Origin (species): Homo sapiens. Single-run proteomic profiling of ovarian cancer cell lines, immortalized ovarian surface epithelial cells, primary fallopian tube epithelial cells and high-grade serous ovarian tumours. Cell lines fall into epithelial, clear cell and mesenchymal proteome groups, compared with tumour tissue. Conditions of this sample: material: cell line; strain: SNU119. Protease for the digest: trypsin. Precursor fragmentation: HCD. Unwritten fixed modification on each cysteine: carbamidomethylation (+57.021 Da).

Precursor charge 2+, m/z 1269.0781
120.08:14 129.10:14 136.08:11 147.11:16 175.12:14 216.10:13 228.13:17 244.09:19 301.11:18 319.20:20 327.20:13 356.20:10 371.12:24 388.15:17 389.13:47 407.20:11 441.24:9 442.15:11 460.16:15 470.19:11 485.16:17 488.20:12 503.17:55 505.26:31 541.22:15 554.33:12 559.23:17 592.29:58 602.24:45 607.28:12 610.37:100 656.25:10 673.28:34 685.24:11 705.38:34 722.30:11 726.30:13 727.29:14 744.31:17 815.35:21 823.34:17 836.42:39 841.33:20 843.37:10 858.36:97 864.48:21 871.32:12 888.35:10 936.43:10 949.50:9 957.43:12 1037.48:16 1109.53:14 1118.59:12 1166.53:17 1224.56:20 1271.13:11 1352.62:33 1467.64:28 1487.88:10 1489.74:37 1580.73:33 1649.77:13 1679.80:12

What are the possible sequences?
1) [Carbamyl]-AEGSDVANAVLDGADCIMLSGETAK | 0.98

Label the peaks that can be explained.
* 858.36 = b9
* 592.29 = y6
* 503.17 = b5
* 389.13 = int EGSD
* 602.24 = b6
* 836.42 = y8
* 673.28 = b7
* 705.38 = y7
* 1580.73 = y15
* 1352.62 = y13
* 505.26 = y5
* 1467.64 = y14
* 1224.56 = y11
* 319.20 = y3
* 841.33 = b9-NH3
* 244.09 = b2
* 301.11 = b3
* 388.15 = b4
* 485.16 = b5-H2O
* 147.11 = y1
* 129.10 = y1-H2O
* 1109.53 = y10
* 216.10 = a2
* 1679.80 = y16
* 957.43 = b10
* 356.20 = int VANA
* 949.50 = y9

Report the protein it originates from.
Pyruvate kinase PKM (PKM, P14618), residues 343 to 367.